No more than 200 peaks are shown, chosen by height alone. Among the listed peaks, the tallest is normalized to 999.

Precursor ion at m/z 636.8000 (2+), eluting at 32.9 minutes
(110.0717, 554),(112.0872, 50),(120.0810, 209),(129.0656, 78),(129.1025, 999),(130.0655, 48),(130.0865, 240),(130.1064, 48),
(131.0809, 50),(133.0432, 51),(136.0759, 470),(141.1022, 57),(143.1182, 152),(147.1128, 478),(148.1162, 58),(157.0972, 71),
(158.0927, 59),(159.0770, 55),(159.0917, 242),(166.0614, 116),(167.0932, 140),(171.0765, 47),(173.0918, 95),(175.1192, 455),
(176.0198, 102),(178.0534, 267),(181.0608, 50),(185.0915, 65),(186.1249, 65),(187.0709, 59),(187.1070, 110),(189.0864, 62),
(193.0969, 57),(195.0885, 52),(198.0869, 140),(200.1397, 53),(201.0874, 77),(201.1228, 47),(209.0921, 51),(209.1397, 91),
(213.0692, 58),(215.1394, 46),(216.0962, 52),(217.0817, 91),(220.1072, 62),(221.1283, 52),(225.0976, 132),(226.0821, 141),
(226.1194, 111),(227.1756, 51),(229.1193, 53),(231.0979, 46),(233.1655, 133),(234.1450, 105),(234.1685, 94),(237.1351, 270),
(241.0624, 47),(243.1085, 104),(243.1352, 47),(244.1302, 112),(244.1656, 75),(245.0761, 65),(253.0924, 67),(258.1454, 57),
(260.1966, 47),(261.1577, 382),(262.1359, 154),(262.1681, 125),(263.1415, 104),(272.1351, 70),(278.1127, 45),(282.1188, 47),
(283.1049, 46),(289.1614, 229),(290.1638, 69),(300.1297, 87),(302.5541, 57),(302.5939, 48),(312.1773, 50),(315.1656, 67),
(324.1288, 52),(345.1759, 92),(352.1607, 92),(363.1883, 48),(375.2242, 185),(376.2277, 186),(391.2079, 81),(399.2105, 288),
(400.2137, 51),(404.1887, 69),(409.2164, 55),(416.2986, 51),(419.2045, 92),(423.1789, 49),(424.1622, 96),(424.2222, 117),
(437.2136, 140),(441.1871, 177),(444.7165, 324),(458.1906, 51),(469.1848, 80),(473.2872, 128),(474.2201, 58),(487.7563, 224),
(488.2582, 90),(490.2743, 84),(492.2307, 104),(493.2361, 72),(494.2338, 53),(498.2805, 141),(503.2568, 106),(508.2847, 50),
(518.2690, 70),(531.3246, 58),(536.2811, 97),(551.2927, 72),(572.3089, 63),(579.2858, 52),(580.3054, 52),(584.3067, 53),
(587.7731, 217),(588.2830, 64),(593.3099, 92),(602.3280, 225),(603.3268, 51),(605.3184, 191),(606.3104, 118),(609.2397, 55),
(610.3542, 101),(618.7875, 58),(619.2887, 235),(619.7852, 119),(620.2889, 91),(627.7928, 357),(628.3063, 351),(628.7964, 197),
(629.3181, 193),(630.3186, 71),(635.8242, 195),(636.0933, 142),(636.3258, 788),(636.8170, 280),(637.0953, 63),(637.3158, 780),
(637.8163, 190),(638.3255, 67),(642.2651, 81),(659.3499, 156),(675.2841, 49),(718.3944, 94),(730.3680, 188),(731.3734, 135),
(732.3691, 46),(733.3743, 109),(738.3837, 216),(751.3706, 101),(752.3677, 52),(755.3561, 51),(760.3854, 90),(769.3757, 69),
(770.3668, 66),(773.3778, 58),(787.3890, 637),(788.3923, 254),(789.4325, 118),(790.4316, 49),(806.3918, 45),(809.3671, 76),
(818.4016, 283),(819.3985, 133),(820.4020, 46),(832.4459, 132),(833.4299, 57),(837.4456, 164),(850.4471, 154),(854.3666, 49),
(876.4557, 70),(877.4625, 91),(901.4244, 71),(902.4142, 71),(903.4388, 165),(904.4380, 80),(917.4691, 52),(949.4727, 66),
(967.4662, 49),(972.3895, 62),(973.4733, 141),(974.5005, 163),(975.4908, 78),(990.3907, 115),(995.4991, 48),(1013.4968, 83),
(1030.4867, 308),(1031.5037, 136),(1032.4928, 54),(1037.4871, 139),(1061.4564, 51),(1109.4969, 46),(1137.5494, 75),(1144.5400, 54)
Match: QNGWGTMVSHR
Probability correct: 99%
Calculated mass: 1271.5829 Da
Precursor error: +2.0 ppm
Intensity explained: 20%
Cleavages seen: 10 of 10
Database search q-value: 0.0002
Ions assigned: 110.0717 is H immonium, 112.0872 is R-17 immonium, 158.0927 is y1-17, 159.0917 is W immonium, 175.1192 is y1, 225.0976 is b2-18, 226.0821 is b2-17, 243.1085 is b2, 272.1351 is a3, 282.1188 is b3-18, 283.1049 is b3-17, 300.1297 is b3, 312.1773 is y2, 315.1656 is y5^2+, 399.2105 is y3, 400.2137 is y3 iso1, 469.1848 is b4-17, 498.2805 is y4, 627.7928 is precursor-18^2+, 629.3181 is y5, 630.3186 is y5 iso1, 730.3680 is y6, 731.3734 is y6 iso1, 769.3757 is y7-18, 770.3668 is y7-17, 787.3890 is y7, 788.3923 is y7 iso1, 973.4733 is y8, 1030.4867 is y9, 1144.5400 is y10
Another precursor seems to contribute: KKAEDEAEQSAILEESK, 3+, precursor 635.65. Ions: 147.1128 is y1, 234.1450 is y2, 363.1883 is y3, 492.2307 is y4, 572.3089 is b5, 605.3184 is y5, 718.3944 is y6, 789.4325 is y7, 901.4244 is b8

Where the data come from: The sample originates from Tenebrio molitor. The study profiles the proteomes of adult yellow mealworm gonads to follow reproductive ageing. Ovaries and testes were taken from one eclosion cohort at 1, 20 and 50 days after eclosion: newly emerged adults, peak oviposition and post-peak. The sample: material: ovary; time: 1 days post-eclosion. Enzyme used for proteolysis: trypsin. How were the spectra acquired? On Q Exactive HF, using HCD.